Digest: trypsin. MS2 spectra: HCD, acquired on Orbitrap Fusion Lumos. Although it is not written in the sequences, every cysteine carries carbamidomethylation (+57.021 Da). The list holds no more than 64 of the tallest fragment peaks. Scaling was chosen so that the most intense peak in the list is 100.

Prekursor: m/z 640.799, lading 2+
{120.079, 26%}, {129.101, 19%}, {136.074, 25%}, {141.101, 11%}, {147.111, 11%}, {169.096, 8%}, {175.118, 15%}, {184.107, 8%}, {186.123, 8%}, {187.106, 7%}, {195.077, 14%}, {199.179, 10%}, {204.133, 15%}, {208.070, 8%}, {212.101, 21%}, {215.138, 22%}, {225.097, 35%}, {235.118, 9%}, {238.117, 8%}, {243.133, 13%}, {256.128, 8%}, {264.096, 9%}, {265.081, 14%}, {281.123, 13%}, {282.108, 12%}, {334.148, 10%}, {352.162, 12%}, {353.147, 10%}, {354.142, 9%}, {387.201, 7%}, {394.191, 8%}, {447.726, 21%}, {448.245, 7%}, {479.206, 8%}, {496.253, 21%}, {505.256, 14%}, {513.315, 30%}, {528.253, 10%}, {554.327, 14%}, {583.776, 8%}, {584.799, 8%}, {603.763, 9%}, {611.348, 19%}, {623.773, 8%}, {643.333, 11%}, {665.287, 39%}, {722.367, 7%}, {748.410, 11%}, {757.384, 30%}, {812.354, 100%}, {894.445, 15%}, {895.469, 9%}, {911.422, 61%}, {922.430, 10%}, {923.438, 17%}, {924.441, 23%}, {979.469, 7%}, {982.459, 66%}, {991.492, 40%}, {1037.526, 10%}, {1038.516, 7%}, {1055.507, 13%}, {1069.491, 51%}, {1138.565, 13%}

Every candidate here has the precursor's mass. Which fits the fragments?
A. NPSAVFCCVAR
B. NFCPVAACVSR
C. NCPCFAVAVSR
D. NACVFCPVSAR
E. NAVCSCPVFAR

It's A: NPSAVFCCVAR.

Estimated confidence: 99%
Assigned peaks: 120.079 = immonium F; 175.118 = y1; 184.107 = a2; 195.077 = b2-NH3; 212.101 = b2; 238.117 = internal-PSA-H2O; 256.128 = internal-PSA; 281.123 = b3-H2O; 282.108 = b3-NH3; 352.162 = b4-H2O; 353.147 = b4-NH3; 505.256 = y4; 583.776 = y10++; 665.287 = y5; 812.354 = y6; 911.422 = y7; 982.459 = y8; 1069.491 = y9